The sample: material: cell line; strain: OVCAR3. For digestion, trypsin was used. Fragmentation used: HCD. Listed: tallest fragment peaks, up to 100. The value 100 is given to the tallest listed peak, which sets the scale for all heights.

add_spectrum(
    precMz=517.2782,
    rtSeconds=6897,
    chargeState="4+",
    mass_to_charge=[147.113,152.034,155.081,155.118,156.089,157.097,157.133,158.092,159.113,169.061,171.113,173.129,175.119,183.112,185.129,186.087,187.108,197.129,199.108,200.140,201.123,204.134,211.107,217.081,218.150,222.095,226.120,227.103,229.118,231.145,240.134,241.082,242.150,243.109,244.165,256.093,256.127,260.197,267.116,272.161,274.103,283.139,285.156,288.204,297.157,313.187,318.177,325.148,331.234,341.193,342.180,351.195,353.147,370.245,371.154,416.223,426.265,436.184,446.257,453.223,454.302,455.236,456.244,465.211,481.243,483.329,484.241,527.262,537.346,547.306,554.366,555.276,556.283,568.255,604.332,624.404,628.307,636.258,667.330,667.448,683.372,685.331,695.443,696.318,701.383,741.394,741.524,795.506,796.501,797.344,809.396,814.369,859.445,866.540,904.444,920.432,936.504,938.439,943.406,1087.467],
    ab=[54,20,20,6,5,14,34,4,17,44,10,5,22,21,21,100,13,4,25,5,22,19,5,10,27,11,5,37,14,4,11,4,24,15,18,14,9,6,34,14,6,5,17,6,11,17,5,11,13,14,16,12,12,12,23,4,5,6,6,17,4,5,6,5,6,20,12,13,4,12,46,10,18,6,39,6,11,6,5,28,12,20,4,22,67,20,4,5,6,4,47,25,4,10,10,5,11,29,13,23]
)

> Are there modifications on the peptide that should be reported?
No modifications to list.

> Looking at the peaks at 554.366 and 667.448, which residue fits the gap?
Difference 113.082, in line with leucine or isoleucine (L/I) (residue mass 113.084).

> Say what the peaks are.
147.113 -> y(1), 554.366 -> b(5), 667.448 -> b(6), 814.369 -> y(7), 242.150 -> int(ALG), 1087.467 -> y(10), 483.329 -> b(4), 685.331 -> y(6), 204.134 -> y(2), 556.283 -> y(5), 313.187 -> int(QLA), 256.093 -> int(GSE-H2O), 341.193 -> y(3), 187.108 -> y(2)-NH3, 943.406 -> y(8), 370.245 -> b(3), 904.444 -> y(17)-NH3²⁺, 866.540 -> b(8), 274.103 -> int(GSE), 455.236 -> y(4), 795.506 -> b(7), 797.344 -> y(7)-NH3

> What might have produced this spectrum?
{"KLQLALQALGSEEETNHGK": "99%"}

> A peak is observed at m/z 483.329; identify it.
The ion b(4) accounts for m/z 483.329: the first 4 residues (KLQL), charge 1+.

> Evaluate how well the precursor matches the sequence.
A theoretical m/z of 517.2774 puts the error at +1.6 ppm.

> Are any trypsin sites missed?
Missed cleavage count: 1; located after K1.